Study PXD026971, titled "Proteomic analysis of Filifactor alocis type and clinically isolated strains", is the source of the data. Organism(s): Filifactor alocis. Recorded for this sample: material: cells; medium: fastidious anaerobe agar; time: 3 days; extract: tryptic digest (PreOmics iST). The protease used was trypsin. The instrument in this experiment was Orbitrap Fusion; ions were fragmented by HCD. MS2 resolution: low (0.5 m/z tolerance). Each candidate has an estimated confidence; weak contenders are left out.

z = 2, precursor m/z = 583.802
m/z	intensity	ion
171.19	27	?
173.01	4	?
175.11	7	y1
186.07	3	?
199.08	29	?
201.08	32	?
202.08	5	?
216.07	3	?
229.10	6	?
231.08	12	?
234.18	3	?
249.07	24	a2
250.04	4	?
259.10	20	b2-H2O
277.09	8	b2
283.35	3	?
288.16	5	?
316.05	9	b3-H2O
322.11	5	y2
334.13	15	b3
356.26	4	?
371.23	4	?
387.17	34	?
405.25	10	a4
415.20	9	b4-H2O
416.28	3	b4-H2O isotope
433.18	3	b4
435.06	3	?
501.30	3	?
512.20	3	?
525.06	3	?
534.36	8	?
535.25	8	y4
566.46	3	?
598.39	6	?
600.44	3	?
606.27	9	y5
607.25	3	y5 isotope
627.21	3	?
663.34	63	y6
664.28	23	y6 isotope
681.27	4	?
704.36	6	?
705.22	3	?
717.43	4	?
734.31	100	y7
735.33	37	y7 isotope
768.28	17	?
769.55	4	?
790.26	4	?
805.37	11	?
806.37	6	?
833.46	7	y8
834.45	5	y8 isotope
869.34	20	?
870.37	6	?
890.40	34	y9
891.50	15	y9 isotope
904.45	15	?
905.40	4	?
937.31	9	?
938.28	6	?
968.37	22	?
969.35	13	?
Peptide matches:
* EFGVAGANVFR (99%)
Mods: none; Chemical formula: C53H79N15O15; Calculated mass: 1165.5880 Da; Intensity explained: 53%; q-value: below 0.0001; Measured neutral mass: 1165.589 Da